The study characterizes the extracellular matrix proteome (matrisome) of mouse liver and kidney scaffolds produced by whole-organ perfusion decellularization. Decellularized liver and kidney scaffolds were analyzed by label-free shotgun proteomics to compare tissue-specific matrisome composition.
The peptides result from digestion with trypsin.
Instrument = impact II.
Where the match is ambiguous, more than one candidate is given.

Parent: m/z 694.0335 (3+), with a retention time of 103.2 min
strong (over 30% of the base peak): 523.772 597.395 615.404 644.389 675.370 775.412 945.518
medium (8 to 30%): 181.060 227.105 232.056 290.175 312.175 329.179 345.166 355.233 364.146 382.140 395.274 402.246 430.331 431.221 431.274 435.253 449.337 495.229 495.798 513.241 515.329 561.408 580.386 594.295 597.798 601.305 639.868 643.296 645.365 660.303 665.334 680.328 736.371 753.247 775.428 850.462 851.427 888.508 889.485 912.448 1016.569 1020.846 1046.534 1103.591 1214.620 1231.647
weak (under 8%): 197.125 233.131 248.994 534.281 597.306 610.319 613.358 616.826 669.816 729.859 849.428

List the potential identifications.
FSM[Oxidation]LVAAIQSAGLMEILNR
Chance of being right: 99%

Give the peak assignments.
355.233 = internal LVAA; 382.140 = b3; 402.246 = y3; 495.229 = b4; 515.329 = y4; 594.295 = b5; 665.334 = b6; 736.371 = b7; 775.412 = y6; 888.508 = y7; 945.518 = y8; 1016.569 = y9; 1046.534 = b10-18; 1103.591 = y10; 1214.620 = y11-17; 1231.647 = y11